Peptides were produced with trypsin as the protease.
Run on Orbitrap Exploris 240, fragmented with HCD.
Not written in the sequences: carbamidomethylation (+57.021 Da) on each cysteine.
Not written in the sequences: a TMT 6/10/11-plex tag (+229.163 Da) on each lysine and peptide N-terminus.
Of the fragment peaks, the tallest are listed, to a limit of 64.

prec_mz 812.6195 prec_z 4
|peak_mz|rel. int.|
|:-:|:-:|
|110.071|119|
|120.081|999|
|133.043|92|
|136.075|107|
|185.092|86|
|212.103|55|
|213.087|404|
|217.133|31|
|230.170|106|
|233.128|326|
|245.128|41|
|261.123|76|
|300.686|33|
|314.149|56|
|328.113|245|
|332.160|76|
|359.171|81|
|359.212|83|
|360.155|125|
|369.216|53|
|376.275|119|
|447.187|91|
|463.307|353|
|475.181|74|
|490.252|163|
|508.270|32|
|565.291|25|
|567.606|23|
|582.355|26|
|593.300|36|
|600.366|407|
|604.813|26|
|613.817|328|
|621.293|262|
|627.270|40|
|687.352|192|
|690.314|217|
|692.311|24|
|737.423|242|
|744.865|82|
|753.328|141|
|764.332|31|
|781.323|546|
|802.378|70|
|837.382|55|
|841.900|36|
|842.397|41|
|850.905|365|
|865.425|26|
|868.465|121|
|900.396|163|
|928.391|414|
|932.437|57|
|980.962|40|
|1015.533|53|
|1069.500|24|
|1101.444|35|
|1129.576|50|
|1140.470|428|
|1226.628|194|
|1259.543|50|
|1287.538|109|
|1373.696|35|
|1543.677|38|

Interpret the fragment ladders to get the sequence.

Converting the precursor at m/z 812.6195 (4+) to neutral mass gives 3246.449 Da.

Start at 19.018 (water plus a proton) and follow the y series from the C-terminus:
y1 376.275: +357.257 = K(+229.16)
y2 463.307: +87.032 = S
y3 600.366: +137.059 = H
y4 737.423: +137.057 = H
y5 868.465: +131.042 = M
y6 1015.533: +147.068 = F
y7 1129.576: +114.043 = N
y8 1226.628: +97.052 = P
y9 1373.696: +147.068 = F
Subtract the last y ion from the whole peptide (MH+): 1873.76 = residues left unassigned

b ladder, starting at 1.007 for a proton, read from the N-terminus:
b1 359.212: +358.205 = E with the terminal +229.16
b2 490.252: +131.040 = M
b3 621.293: +131.041 = M
b4 781.323: +160.030 = C(+57.02)
b5 928.391: +147.068 = F
b7 1140.470: +212.079 = a gap that fits D + P (order open)
b8 1287.538: +147.068 = F

The complement of y 1373.696 lies 587.23 from b 1287.538: residues left unassigned

Partial sequence: EMMCF{212.079}F{587.23}FPNFMHHSK.

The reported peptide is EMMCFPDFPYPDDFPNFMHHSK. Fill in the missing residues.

212.079: PD, 212.080 by calculation
587.23: PYPDD, 587.223 by calculation
Its calculated mass is 3246.448 Da, and the precursor gives 3246.449.

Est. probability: 99%
Ions assigned:
110.071	immonium H
120.081	immonium F
133.043	immonium C(cam)
136.075	immonium Y
185.092	internal-PD-28
212.103	internal-PN
213.087	internal-PD
217.133	internal-FP-28
230.170	cleaved tag
233.128	internal-PY-28
245.128	internal-FP
261.123	internal-PY
300.686	y3^2
328.113	internal-PDD
359.171	internal-FPN
359.212	b1
360.155	internal-FPD
369.216	y4^2
376.275	y1
463.307	y2
475.181	internal-PDDF
490.252	b2
508.270	y6^2
565.291	y7^2
567.606	y12^3
582.355	y3-18
593.300	a3
600.366	y3
604.813	y8-18^2
613.817	y8^2
621.293	b3
627.270	internal-PNFMH
687.352	y9^2
737.423	y4
744.865	y10^2
753.328	a4
764.332	internal-PNFMHH
781.323	b4
802.378	y11^2
841.900	y12-18^2
842.397	y12-17^2
850.905	y12^2
868.465	y5
900.396	a5
928.391	b5
932.437	y13^2
980.962	y14^2
1015.533	y6
1129.576	y7
1140.470	b7
1226.628	y8
1259.543	a8
1287.538	b8
1373.696	y9